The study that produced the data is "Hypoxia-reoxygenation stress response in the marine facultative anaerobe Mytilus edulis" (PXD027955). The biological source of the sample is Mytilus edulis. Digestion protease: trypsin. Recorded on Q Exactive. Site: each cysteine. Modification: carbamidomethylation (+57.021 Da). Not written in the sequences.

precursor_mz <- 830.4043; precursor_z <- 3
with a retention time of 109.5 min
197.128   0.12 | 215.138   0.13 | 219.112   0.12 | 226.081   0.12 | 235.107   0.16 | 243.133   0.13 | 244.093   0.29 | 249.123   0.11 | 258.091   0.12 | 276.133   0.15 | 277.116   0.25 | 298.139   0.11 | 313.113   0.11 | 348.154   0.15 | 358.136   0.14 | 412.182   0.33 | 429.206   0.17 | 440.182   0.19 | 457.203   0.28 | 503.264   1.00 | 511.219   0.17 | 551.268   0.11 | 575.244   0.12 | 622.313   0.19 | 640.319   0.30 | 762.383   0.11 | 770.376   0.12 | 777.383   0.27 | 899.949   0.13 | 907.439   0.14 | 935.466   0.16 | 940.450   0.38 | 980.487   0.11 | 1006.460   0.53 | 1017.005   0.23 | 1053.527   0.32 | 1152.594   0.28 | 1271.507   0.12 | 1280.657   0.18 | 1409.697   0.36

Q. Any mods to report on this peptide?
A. The answer is no.

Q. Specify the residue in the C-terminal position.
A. Lysine, symbol K.

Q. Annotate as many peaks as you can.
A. 503.264 -> y4, 640.319 -> y5 +H, 777.383 -> y6 +H, 940.450 -> y7 +Y, 1053.527 -> y8 +I, 1152.594 -> y9 +V, 1280.657 -> y10 +Q, 1409.697 -> y11 +E, 899.949 -> y14++ +FEI, 935.466 -> y15++ +A, 1017.005 -> y16++ +Y, 244.093 -> b3 +GGE, 358.136 -> b4 +N, 457.203 -> b5 +V, 226.081 -> b3-H2O, 440.182 -> b5-NH3, 429.206 -> a5, 215.138 -> internal EI-CO, 219.112 -> internal AF, 235.107 -> internal YA, 243.133 -> internal EI, 249.123 -> internal FE-CO, 258.091 -> internal PC, 277.116 -> internal FE, 348.154 -> internal AFE, 511.219 -> internal YAFE, 551.268 -> internal IYHH

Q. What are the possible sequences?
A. {"GGENVYAFEIEQVIYHHPCVK": "99%"}